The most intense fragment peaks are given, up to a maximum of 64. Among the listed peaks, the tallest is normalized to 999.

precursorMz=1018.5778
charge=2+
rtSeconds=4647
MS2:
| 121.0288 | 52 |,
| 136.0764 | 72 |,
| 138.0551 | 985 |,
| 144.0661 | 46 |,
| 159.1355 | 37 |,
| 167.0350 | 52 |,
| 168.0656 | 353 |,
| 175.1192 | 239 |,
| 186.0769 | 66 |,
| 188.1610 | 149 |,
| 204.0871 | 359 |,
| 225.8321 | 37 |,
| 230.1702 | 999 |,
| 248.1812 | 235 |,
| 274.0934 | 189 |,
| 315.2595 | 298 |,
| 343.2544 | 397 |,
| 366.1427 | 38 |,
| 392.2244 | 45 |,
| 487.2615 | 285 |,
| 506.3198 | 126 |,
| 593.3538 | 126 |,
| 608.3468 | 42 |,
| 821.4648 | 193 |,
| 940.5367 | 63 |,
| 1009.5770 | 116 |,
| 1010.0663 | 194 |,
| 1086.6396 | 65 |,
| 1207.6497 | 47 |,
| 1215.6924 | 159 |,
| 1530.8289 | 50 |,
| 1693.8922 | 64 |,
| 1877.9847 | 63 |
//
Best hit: (tmt)-IYSLDEELK(tmt)PSQR 0.99
Modified residues: a TMT 6/10/11-plex tag on the N-terminus and a TMT 6/10/11-plex tag on K9
Calculated mass: 2035.1356 Da
Precursor mass error: +2.7 ppm
Share of listed intensity explained: 55%
Backbone bonds with an ion: 7 of 12
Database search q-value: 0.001
Source protein: Anaphylatoxin-like domain-containing protein (A0ABI7X0R5)
Neutral mass: 2035.141 Da
Assigned peaks:
136.0764 imm. Y
175.1192 y(1)
230.1702 whole tag
315.2595 a(1)
343.2544 b(1)
487.2615 y(4)
506.3198 b(2)
593.3538 b(3)
608.3468 y(8)²⁺
821.4648 b(5)
1009.5770 parent-H2O²⁺
1010.0663 parent-NH3²⁺
1086.6396 y(7)
1215.6924 y(8)
1530.8289 y(11)
1693.8922 y(12)

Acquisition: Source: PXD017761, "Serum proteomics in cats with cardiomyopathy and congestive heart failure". The sample was taken from Felis catus. Sample details: material: serum. Digestion: trypsin. Instrument of acquisition: Q Exactive.